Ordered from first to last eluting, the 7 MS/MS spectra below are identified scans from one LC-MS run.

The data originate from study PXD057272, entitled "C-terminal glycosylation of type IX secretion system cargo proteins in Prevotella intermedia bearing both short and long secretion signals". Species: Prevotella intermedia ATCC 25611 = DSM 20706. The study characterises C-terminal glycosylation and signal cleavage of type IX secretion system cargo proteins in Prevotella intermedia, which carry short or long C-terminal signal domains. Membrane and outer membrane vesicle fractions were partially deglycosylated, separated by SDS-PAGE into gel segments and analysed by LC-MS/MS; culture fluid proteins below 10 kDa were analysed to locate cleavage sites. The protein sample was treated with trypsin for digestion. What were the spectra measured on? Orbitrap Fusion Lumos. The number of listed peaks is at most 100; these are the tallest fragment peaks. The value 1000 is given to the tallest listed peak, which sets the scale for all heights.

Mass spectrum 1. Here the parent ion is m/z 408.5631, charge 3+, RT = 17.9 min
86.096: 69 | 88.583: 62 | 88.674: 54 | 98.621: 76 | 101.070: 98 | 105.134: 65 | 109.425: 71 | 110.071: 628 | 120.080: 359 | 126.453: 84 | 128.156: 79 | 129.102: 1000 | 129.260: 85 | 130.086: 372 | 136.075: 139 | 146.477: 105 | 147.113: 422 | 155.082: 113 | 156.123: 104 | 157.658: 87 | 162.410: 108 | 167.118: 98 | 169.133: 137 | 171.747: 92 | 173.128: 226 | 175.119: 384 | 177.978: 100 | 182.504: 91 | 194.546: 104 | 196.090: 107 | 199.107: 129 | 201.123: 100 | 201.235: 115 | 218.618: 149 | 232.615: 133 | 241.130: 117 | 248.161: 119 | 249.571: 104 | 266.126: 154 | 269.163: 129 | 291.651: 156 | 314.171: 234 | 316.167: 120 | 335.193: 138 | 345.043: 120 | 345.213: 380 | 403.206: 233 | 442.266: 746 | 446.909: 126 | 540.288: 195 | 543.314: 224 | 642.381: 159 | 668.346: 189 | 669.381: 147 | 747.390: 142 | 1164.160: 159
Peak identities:
m/z 147.113: y1 +K
m/z 248.161: y2 +T
m/z 345.213: y3 +P
m/z 442.266: y4 +P
m/z 543.314: y5 +T
m/z 642.381: y6 +V
m/z 241.130: b4++
m/z 291.651: b5++ +T
m/z 129.102: y1-H2O
m/z 130.086: y1-NH3
m/z 232.615: b4-NH3++
m/z 110.071: immonium H
Best hit: KNTHTVTPPTK 0.99

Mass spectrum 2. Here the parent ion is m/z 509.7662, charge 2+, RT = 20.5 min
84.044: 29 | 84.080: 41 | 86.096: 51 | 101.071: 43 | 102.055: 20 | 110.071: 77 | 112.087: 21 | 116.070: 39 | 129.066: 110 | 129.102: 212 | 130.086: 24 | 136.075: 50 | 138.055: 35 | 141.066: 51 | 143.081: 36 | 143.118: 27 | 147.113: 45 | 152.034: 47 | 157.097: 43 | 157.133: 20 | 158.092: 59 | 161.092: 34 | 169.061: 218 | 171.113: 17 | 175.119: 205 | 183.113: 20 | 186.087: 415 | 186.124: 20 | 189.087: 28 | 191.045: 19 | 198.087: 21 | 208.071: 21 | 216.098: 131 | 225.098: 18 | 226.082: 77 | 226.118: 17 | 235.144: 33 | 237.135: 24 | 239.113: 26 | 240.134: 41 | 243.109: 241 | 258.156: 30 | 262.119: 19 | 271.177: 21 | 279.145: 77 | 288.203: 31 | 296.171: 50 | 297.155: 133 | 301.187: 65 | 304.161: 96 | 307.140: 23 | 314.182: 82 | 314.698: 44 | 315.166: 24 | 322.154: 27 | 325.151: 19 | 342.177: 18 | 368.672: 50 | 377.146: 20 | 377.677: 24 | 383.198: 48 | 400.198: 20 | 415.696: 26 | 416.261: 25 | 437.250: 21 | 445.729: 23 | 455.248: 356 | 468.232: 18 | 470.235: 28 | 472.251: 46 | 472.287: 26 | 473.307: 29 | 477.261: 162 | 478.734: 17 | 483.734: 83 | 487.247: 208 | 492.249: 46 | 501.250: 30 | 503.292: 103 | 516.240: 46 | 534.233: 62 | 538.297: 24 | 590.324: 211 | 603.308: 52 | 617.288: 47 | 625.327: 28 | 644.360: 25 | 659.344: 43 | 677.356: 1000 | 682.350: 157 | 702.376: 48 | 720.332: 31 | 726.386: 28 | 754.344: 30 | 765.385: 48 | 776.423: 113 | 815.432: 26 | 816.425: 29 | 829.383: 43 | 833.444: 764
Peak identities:
m/z 175.119: y1 +R
m/z 288.203: y2 +I
m/z 416.261: y3 +Q
m/z 503.292: y4 +S
m/z 590.324: y5 +S
m/z 677.356: y6 +S
m/z 776.423: y7 +V
m/z 833.444: y8 +G
m/z 186.087: b2 +GQ
m/z 243.109: b3 +G
m/z 342.177: b4 +V
m/z 516.240: b6 +SS
m/z 271.177: y2-NH3
m/z 659.344: y6-H2O
m/z 815.432: y8-H2O
m/z 816.425: y8-NH3
m/z 472.251: y9-H2O++
m/z 169.061: b2-NH3
m/z 225.098: b3-H2O
m/z 226.082: b3-NH3
m/z 325.151: b4-NH3
m/z 158.092: a2
m/z 314.182: a4
m/z 501.250: precursor-NH3++
m/z 129.102: int(GV-CO)
m/z 157.097: int(GV)
m/z 198.087: int(SQ-H2O)
m/z 216.098: int(SQ)
m/z 84.044: immonium Q-NH3
m/z 86.096: immonium L/I
m/z 101.071: immonium Q
m/z 112.087: immonium R-NH3
Best hit: GQGVSSSQIR 0.99

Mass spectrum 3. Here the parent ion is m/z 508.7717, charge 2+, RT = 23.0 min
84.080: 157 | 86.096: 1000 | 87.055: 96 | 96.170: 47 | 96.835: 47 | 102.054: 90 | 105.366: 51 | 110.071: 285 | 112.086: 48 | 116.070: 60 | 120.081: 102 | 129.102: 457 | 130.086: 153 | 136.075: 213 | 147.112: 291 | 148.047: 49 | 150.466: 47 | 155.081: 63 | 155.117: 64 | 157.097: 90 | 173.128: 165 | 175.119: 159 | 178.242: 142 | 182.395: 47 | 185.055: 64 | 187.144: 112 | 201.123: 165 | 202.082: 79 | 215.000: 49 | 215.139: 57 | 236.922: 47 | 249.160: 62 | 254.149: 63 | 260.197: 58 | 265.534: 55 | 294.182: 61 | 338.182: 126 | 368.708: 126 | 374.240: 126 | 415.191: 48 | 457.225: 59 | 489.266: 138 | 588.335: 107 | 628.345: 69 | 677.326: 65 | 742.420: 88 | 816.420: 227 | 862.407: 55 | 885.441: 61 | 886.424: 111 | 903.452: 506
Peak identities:
m/z 147.112: y1 +K
m/z 260.197: y2 +I
m/z 374.240: y3 +N
m/z 489.266: y4 +D
m/z 588.335: y5 +V
m/z 816.420: y7 +NN
m/z 903.452: y8 +S
m/z 201.123: b2 +IS
m/z 129.102: y1-H2O
m/z 130.086: y1-NH3
m/z 885.441: y8-H2O
m/z 886.424: y8-NH3
m/z 173.128: a2
m/z 202.082: int(SN)
m/z 415.191: int(SNNV)
m/z 84.080: immonium K-NH3
m/z 86.096: immonium L/I
m/z 87.055: immonium N
Best hit: ISNNVDNIK 0.99

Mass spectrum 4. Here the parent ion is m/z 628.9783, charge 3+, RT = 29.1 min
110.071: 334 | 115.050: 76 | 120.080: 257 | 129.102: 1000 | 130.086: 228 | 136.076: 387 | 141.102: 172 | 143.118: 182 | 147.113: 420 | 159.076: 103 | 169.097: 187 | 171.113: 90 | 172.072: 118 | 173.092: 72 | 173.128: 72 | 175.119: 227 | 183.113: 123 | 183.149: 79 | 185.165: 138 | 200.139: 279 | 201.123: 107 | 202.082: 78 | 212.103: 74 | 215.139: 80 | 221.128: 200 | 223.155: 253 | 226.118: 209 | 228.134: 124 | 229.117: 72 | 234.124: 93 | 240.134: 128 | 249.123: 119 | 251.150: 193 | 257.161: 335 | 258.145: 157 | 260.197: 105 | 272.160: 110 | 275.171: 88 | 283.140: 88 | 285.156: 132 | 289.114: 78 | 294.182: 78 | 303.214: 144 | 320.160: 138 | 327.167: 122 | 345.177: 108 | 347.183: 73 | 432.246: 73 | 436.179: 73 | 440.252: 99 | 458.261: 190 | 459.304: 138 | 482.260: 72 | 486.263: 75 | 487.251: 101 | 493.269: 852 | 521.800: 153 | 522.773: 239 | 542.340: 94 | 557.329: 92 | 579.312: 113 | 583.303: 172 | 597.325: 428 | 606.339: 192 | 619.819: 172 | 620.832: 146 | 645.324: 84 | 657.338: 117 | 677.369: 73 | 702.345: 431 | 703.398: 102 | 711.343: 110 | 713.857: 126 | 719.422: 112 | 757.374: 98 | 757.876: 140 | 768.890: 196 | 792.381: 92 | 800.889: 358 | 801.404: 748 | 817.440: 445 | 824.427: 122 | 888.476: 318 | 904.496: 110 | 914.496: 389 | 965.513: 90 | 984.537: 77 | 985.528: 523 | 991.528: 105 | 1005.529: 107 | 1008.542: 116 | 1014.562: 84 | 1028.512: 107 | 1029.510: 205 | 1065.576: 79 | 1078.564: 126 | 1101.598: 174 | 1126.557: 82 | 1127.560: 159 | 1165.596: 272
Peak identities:
m/z 147.113: y1 +K
m/z 303.214: y2 +R
m/z 459.304: y4 +GV
m/z 606.339: y5 +M(ox)
m/z 719.422: y6 +I
m/z 904.496: y8 +NA
m/z 991.528: y9 +S
m/z 1078.564: y10 +S
m/z 1165.596: y11 +S
m/z 583.303: y11++
m/z 713.857: y13++ +NF
m/z 757.374: y14++ +S
m/z 800.889: y15++ +S
m/z 115.050: b2 +GG
m/z 172.072: b3 +G
m/z 285.156: b4 +L
m/z 129.102: y1-H2O
m/z 130.086: y1-NH3
m/z 542.340: y5-CH4SO
m/z 1014.562: y10-CH4SO
m/z 1101.598: y11-CH4SO
m/z 768.890: y15-CH4SO++
m/z 792.381: y15-NH3++
m/z 257.161: a4
m/z 120.080: immonium F
m/z 757.876: y14++ 13C
Best hit: GGGLSSNFSSSNAIM(ox)GVRK 0.99
Probably co-isolated: TDKLVGYTSFK/2 at m/z 629.84, with y2 294.182, b3 345.177, b4 458.261, y4 482.260, b5 557.329, y5 645.324, y6 702.345, y8 914.496

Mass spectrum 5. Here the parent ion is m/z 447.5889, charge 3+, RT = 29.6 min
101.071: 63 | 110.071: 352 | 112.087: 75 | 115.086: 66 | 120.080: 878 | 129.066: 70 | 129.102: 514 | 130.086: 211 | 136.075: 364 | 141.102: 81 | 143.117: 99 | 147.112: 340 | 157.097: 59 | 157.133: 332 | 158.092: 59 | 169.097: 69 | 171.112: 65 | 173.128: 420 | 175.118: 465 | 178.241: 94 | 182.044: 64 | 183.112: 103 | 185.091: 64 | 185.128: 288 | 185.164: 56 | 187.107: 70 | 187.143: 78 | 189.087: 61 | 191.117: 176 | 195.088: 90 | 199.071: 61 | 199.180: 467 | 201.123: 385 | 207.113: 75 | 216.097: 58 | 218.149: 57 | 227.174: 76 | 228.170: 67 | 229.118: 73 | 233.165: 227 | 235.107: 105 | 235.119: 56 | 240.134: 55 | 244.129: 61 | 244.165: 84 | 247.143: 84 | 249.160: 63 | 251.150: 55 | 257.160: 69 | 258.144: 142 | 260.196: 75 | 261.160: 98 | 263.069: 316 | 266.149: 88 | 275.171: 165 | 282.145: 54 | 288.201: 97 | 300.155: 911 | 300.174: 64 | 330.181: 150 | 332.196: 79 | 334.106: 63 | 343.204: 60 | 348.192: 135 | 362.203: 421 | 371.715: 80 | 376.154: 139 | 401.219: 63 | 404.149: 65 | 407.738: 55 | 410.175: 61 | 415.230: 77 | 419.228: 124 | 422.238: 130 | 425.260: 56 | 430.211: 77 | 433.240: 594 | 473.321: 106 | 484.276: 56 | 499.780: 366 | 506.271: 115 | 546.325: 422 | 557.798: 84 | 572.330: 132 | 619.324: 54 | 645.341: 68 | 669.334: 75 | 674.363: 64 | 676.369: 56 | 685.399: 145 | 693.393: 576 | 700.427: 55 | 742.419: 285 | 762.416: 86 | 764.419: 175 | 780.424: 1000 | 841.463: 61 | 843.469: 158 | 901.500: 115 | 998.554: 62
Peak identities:
m/z 175.118: y1 +R
m/z 288.201: y2 +I
m/z 473.321: y4 +GK
m/z 685.399: y6 +PD
m/z 343.204: y6++
m/z 742.419: y7 +G
m/z 371.715: y7++
m/z 843.469: y8 +T
m/z 422.238: y8++
m/z 557.798: y11++ +GDV
m/z 227.174: b2 +LI
m/z 158.092: y1-NH3
m/z 199.180: a2
m/z 112.087: immonium R-NH3
Best hit: LIGDVTGPDGKIR 0.90
Probably co-isolated: ISFIASQK/2 at m/z 447.26, with y1 147.112, b2 201.123, y2 275.171, b3 348.192, y3 362.203, y4 433.240, y5 546.325, y6 693.393, y7 780.424

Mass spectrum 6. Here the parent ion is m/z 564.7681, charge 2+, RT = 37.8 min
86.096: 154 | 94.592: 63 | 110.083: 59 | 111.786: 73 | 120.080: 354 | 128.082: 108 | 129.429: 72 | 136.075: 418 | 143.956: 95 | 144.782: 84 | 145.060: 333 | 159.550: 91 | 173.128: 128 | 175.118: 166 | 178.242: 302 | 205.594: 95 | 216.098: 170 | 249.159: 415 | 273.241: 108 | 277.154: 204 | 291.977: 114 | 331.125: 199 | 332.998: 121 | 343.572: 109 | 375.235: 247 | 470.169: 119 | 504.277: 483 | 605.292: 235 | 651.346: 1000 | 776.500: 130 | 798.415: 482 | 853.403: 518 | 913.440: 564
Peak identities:
m/z 175.118: y1 +R
m/z 375.235: y3 +TV
m/z 504.277: y4 +E
m/z 651.346: y5 +F
m/z 798.415: y6 +F
m/z 913.440: y7 +D
m/z 145.060: b2 +SG
m/z 216.098: b3 +A
m/z 331.125: b4 +D
m/z 120.080: immonium F
Best hit: SGADFFETVR 0.99

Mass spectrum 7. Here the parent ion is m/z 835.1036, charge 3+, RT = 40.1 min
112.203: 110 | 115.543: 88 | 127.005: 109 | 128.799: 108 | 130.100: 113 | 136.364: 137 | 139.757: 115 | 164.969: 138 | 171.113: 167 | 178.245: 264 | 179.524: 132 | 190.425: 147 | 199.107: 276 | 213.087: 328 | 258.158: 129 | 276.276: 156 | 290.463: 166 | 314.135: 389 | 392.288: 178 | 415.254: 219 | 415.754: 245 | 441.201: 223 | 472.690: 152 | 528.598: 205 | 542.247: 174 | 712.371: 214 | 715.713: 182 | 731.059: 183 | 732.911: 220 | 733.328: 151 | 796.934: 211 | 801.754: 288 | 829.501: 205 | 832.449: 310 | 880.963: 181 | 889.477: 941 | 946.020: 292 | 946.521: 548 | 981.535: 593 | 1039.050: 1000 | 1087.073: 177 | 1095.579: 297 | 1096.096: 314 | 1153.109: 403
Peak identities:
m/z 829.501: y7
m/z 415.254: y7++
m/z 732.911: y13++
m/z 796.934: y14++ +Q
m/z 832.449: y15++ +A
m/z 889.477: y16++ +N
m/z 946.020: y17++ +I
m/z 981.535: y18++ +A
m/z 1039.050: y19++ +D
m/z 1095.579: y20++ +L
m/z 1153.109: y21++ +D
m/z 199.107: b2 +TP
m/z 314.135: b3 +D
m/z 542.247: b5 +LD
m/z 880.963: y16-NH3++
m/z 1087.073: y20-NH3++
m/z 171.113: a2
m/z 213.087: int(PD)
m/z 441.201: int(PDLD)
m/z 946.521: y17++ 13C
Best hit: TPDLDAINAQHQAALDALNSRLR 0.90